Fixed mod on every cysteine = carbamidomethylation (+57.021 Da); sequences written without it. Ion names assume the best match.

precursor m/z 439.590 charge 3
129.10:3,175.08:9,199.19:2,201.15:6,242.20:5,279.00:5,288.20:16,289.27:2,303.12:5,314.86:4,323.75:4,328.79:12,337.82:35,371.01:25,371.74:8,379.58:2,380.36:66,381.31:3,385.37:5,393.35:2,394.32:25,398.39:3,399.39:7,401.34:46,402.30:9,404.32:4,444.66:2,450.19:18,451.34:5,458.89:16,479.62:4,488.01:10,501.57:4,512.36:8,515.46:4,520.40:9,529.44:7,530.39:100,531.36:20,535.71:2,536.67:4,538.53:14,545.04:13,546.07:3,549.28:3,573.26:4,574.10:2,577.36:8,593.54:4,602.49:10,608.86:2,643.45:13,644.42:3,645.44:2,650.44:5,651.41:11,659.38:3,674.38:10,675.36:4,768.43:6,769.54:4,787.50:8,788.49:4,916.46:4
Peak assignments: 175.08 is y1 | 201.15 is y3++ | 242.20 is b2 | 288.20 is y2 | 328.79 is b6-H2O++ | 337.82 is b6++ | 371.01 is y6++ | 394.32 is b7++ | 399.39 is y7++ | 401.34 is y3 | 402.30 is y3 M+1 | 458.89 is b8++ | 512.36 is y4-H2O | 515.46 is b9++ | 520.40 is b4 | 530.39 is y4 | 531.36 is y4 M+1 | 538.53 is y9++ | 577.36 is b5 | 602.49 is y10++ | 643.45 is y5 | 644.42 is y5 M+1 | 674.38 is b6 | 675.36 is b6 M+1 | 787.50 is b7 | 788.49 is b7 M+1 | 916.46 is b8
Proposed peptides: {"LKYDGPIEILR": "almost certain, 99%"}
Mods: none | Share of listed intensity explained: 64% | Bond coverage: 9 of 10 | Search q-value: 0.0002 | Precursor neutral mass: 1315.748 Da

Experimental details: Species listed for the study: Mus musculus and Rattus norvegicus. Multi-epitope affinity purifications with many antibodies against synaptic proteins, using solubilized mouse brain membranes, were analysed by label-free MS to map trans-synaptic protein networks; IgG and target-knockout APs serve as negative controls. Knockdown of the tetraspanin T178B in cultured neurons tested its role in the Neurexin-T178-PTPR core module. Conditions of this sample: material: brain membrane fraction; treatment: affinity purification with anti-GBRA1; method: Orbitrap Elite, CID top10. Digested with trypsin. Fragment tolerance: 0.5 m/z.